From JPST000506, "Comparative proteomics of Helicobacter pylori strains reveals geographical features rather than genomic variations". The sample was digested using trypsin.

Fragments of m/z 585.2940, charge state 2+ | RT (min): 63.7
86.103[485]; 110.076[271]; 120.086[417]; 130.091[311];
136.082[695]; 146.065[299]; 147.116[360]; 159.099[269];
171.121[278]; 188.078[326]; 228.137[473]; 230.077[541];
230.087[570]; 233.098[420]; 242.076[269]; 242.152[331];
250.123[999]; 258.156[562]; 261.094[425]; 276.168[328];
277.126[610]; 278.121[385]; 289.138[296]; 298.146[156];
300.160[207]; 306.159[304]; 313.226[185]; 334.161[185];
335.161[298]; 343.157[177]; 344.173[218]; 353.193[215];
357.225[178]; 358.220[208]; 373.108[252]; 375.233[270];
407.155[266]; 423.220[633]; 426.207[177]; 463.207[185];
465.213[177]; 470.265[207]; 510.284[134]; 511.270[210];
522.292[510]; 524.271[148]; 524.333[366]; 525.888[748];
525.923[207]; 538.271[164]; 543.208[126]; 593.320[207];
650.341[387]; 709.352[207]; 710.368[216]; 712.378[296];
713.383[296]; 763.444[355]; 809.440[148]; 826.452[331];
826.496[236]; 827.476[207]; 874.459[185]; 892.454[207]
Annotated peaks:
ion	m/z
y1	147.12
y3	423.22
y4	522.29
y5	593.32
y6	650.34
y7	763.44
y8	892.45
b2	278.12
b3	407.16
y1-NH3	130.09
y8-H2O	874.46
b2-NH3	261.09
a2	250.12
int(GAV)	228.14
int(LGA)	242.15
int(ELG)	300.16
Best hit: NYELGAVFEK
Certainty: 99%
PTMs: none
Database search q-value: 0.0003
Neutral mass: 1168.573 Da